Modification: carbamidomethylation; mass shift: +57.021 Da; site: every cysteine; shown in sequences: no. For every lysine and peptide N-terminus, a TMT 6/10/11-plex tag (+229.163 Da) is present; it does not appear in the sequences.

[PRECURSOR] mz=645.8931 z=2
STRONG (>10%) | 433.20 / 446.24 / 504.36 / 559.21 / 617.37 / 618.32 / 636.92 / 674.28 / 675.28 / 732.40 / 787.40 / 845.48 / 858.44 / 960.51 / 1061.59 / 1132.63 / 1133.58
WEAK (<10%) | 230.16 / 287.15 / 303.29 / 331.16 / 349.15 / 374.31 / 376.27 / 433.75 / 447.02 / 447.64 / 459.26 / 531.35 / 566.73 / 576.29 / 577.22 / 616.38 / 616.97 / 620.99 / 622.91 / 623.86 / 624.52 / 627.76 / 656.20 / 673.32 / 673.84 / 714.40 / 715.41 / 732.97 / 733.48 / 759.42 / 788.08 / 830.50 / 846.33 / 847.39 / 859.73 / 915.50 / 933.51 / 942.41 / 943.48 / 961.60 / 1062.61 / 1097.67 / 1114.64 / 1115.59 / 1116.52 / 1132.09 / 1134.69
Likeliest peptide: TDLDLAGK
Match probability: 0.99
Mods: only the fixed ones
Explained intensity: 69%
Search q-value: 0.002
Neutral mass: 1289.772 Da
Order not fixed by the main ion series: none
Assignments: y1 376.27, y2 433.20, y3 504.36, y4 617.37, y5 732.40, y6 845.48, y7 960.51, b1 331.16, b2 446.24, b3 559.21, b4 674.28, b5 787.40, b6 858.44, b7 915.50, y5-H2O 714.40, a1 303.29, p-H2O++ 636.92, y4 isotope 618.32, b4 isotope 675.28, y6 isotope 846.33, y7 isotope 961.60

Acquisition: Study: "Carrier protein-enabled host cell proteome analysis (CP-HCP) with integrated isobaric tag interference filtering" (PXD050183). Organism(s): Escherichia coli. Sample conditions: strain: DH5-alpha; material: cell lysate digest; medium: LB broth. Proteins were proteolysed with trypsin. Instrument: Orbitrap Fusion, CID. The fragment scans are low resolution (about ±0.5 m/z).